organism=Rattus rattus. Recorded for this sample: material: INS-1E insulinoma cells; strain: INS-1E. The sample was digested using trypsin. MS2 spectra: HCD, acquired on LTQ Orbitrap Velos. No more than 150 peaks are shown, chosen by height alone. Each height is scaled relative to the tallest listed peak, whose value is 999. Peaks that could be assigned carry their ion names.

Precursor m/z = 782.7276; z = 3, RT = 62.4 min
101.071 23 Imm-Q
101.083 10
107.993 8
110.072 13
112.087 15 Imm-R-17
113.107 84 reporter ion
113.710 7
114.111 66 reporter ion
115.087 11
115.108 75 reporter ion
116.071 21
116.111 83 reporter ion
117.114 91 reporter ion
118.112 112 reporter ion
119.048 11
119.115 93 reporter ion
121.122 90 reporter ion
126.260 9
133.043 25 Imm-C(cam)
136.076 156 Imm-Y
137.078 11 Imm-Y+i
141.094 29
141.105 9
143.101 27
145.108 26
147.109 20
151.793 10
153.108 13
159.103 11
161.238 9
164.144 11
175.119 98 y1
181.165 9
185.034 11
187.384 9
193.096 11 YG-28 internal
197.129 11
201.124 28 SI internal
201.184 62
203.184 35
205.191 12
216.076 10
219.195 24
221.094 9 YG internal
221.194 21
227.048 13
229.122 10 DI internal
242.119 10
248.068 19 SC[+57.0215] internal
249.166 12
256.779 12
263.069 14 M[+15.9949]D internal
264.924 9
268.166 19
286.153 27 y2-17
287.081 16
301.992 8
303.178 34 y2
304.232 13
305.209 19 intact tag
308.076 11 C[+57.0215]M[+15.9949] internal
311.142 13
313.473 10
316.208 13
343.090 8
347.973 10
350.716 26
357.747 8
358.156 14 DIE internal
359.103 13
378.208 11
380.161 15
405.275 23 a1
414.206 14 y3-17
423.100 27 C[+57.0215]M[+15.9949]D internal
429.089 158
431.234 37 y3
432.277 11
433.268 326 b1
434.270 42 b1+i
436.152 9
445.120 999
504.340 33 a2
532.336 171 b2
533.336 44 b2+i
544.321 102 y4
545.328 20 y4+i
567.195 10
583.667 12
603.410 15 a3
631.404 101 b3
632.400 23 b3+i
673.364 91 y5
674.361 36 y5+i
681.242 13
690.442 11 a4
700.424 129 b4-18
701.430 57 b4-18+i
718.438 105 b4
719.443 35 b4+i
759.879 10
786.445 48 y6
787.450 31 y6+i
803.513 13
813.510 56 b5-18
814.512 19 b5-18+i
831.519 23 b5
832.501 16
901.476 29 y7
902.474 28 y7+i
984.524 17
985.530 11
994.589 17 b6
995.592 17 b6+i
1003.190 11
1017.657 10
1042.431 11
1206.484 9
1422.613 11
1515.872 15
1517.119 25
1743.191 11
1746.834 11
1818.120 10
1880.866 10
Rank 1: [+304.2054]-QVVSIYGSC[+57.0215]M[+15.9949]DIELQQR, probability 0.99
Theoretical neutral mass: 2345.1662 Da
Mass error: -2.2 ppm
Cleavages seen: 13 of 16
Precursor neutral mass: 2345.161 Da
Stretches of unproven order: G7-M10